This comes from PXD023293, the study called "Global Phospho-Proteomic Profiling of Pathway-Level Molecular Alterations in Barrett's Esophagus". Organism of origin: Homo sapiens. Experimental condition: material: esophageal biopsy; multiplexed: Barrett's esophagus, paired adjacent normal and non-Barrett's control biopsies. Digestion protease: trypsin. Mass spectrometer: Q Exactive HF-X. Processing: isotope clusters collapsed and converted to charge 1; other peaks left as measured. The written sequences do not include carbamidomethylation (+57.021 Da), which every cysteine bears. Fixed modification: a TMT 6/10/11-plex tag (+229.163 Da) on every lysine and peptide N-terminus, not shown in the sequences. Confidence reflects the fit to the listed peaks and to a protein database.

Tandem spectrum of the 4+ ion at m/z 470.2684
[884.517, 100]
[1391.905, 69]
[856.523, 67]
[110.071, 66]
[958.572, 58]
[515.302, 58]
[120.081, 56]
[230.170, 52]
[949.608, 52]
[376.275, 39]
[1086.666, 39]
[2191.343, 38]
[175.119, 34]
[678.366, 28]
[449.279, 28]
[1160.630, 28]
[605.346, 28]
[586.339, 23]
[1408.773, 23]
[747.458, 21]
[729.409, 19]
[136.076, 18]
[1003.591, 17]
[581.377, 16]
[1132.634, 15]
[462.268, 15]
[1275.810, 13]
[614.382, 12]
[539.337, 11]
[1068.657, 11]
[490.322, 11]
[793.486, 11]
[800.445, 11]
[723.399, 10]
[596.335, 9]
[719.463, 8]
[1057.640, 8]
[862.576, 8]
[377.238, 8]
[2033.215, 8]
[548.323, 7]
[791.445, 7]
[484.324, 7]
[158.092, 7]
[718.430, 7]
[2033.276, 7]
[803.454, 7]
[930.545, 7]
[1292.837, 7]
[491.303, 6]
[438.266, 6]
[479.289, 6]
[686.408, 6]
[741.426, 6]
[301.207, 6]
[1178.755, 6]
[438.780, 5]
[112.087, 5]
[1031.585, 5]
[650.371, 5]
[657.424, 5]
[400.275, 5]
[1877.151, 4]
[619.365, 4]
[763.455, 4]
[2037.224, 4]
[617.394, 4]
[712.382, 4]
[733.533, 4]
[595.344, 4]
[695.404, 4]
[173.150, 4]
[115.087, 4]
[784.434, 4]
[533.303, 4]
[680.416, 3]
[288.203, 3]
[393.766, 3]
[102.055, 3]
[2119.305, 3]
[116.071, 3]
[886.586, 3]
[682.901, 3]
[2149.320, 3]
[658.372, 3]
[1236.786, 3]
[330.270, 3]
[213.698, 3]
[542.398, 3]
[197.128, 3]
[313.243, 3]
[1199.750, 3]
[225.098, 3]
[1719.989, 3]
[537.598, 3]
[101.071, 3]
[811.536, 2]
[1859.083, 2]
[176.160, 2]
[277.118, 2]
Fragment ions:
- y1 +K, 376.275
- y2 +D, 491.303
- y3 +G, 548.323
- y4 +G, 605.346
- y5 +L, 718.430
- b2 +CK, 747.458
- b3 +H, 884.517
- b4 +F, 1031.585
- b5 +E, 1160.630
- a2, 719.463
- a3, 856.523
- a4, 1003.591
- a5, 1132.634
- immonium E, 102.055
- immonium H, 110.071
- immonium F, 120.081
- whole tag, 230.170
Candidate peptides:
1) CKHFELGGDK - 99%
Mods: only the fixed ones; Intensity explained: 37%; Observed mass: 1877.044 Da; Order not fixed by the main ion series: C1-K2